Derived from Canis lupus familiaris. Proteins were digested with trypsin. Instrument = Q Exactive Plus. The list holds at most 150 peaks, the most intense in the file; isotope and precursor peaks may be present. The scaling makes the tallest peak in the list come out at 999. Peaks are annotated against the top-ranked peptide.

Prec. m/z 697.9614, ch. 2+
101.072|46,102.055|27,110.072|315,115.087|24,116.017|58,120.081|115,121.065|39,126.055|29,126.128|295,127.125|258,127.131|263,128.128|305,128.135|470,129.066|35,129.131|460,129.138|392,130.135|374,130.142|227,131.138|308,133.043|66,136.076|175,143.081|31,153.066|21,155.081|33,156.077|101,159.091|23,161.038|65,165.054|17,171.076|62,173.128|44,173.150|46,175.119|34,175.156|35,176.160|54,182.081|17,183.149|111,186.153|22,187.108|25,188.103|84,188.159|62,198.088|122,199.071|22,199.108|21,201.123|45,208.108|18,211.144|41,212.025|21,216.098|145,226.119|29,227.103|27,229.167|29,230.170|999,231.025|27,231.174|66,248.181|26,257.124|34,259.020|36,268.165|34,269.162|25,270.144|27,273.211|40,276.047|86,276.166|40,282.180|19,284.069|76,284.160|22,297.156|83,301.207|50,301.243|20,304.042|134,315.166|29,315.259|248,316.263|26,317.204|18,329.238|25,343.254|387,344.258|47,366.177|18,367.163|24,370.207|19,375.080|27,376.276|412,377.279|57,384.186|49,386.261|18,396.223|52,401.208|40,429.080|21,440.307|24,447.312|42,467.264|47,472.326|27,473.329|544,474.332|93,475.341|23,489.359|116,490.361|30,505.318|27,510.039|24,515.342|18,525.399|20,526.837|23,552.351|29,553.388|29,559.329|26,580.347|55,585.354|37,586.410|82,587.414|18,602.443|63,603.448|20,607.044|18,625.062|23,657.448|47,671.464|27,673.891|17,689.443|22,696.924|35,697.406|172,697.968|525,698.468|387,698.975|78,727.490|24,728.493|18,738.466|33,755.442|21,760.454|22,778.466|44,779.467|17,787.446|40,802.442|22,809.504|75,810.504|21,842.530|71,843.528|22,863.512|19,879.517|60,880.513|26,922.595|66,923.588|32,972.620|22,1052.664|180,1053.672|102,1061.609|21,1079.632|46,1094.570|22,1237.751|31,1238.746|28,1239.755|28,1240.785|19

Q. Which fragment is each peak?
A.
- 376.276: y1 +K[TMT6plex]
- 473.329: y2 +P
- 586.410: y3 +L
- 657.448: y4 +A
- 842.530: y6 +GQ
- 1052.664: y8 +PI
- 526.837: y8++
- 343.254: b1 +[TMT6plex]-L
- 440.307: b2 +P
- 553.388: b3 +I
- 738.466: b5 +GQ
- 809.504: b6 +A
- 922.595: b7 +L
- 315.259: a1
- 525.399: a3
- 689.443: prec-NH3++
- 257.124: internal GQA
- 268.165: internal PIG
- 282.180: internal ALP
- 370.207: internal IGQA
- 396.223: internal PIGQ
- 467.264: internal PIGQA
- 580.347: internal PIGQAL
- 101.072: immonium Q
- 230.170: cleaved tag
- 126.128: reporter ion
- 127.125: reporter ion
- 127.131: reporter ion
- 128.128: reporter ion
- 128.135: reporter ion
- 129.131: reporter ion
- 129.138: reporter ion
- 130.135: reporter ion
- 130.142: reporter ion
- 131.138: reporter ion
- 231.174: cleaved tag isotope
- 316.263: a1 isotope
- 344.258: b1 isotope
- 377.279: y1 isotope
- 474.332: y2 isotope
- 587.414: y3 isotope
- 810.504: b6 isotope
- 843.528: y6 isotope
- 1053.672: y8 isotope

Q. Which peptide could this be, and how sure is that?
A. [TMT6plex]-LPIGQALPK[TMT6plex] (confident, 99%)